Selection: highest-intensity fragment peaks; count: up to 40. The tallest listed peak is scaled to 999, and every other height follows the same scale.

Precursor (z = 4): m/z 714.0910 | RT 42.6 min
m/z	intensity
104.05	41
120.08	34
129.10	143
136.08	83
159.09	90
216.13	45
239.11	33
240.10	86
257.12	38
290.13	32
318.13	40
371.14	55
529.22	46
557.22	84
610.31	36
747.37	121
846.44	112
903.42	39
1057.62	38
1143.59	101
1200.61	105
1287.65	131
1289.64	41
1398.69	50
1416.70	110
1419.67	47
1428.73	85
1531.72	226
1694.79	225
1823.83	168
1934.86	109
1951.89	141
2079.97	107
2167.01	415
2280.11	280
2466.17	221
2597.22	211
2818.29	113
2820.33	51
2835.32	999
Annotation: y4 610.31 | y5 +H 747.37 | y6 +V 846.44 | y9 +PSI 1143.59 | y11 +SG 1287.65 | y12 +E 1416.70 | y13 +D 1531.72 | y14 +Y 1694.79 | y15 +E 1823.83 | y16 +Q 1951.89 | y17 +K 2079.97 | y18 +S 2167.01 | y19 +I 2280.11 | y20 +W 2466.17 | y21 +M 2597.22 | b2 +QQ 257.12 | y12-H2O 1398.69 | y15-H2O++ 903.42 | y16-NH3 1934.86 | b2-H2O 239.11 | b2-NH3 240.10 | b3-NH3 371.14 | b4-NH3 557.22 | int SK 216.13 | int MW-CO 290.13 | int MW 318.13 | imm(M) 104.05 | imm(F) 120.08 | imm(Y) 136.08 | imm(W) 159.09
First choice: QQMWISKQEYDESGPSIVHRKC[+57.0215]F
Match probability: 0.99
Other candidates: -
PTMs: carbamidomethylation on C22 | Precursor error: -0.9 ppm | Share of listed intensity explained: 67% | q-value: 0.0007 | Precursor neutral mass: 2852.335 Da

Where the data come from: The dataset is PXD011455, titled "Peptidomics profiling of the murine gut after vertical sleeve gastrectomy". The origin of the sample is Mus musculus. The peptides went into the measurement without being digested by a protease. Instrument for these spectra: Q Exactive.